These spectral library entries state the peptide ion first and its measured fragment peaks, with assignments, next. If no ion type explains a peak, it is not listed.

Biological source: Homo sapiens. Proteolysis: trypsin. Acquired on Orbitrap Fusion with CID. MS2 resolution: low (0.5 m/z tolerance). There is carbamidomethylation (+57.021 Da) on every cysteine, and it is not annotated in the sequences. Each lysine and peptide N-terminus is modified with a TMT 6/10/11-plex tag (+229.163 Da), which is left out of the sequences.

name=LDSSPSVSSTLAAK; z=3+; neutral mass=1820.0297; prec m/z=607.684
      mass      Abund assignment
    376.24        320         y1
    377.29         61 y1 isotope
    429.29         22     y2-H2O
    447.32        377         y2
    448.39         70 y2 isotope
    458.28         12         b2
    500.32         27     y3-H2O
    501.89         33       b8++
    518.39        322         y3
    519.43         81 y3 isotope
    587.11        208 b10-H2O++ or y10-NH3++
    596.02        421      b10++
    631.40         57         y4
    632.38         38         b4
    643.25        322  b11-H2O++
    652.66        346      b11++
    688.26        999      b12++
    723.87        727      b13++
    915.44         36         b7
    916.55         23 b7 isotope
Match confidence: confident, 99%

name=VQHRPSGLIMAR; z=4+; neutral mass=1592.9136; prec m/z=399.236
      mass      Abund assignment
    189.19         23       y3++
    246.06        146         y2
    368.99         78      b8+++
    377.21        346         y3
    378.16         57 y3 isotope
    406.77         47      b9+++
    490.25         81         y4
    496.53        155       b7++
    553.01        999       b8++
    609.55        192       b9++
Match confidence: confident, 99%

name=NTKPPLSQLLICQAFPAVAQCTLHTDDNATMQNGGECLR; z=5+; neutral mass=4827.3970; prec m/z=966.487
      mass      Abund assignment
    401.98        117       b3++
    448.19        136         y3
    555.36        121       b6++
    634.27        117         y5
    663.09        130       b8++
    691.34        367         y6
    692.31        133 y6 isotope
    719.55        233       b9++
    776.23        631      b10++
    805.44        462         y7
    832.72        665      b11++
    912.60        154      b12++
    933.65        999         y8
   1002.73        218     y27+++
   1012.45        669      b14++
   1050.22        922     b24+++
   1064.46        355         y9
   1065.50        101 y9 isotope
   1085.62        504      b15++
   1161.04        624      y20++
   1321.41        440  y24-H2O++
   1404.12        251      y25++
Match confidence: confident, 99%

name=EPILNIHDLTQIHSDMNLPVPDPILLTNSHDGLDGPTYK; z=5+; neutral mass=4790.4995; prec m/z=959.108
      mass      Abund assignment
    737.46         74         y4
    761.77        688     y19+++
    794.49        342         y5
    795.56        109 y5 isotope
    804.80        496     b19+++
    827.13        363     y21+++
    837.89        838     b20+++
   1035.97        703      y17++
   1079.61         79         y8
   1157.95        999      b18++
   1255.93        997      b20++
Match confidence: confident, 98%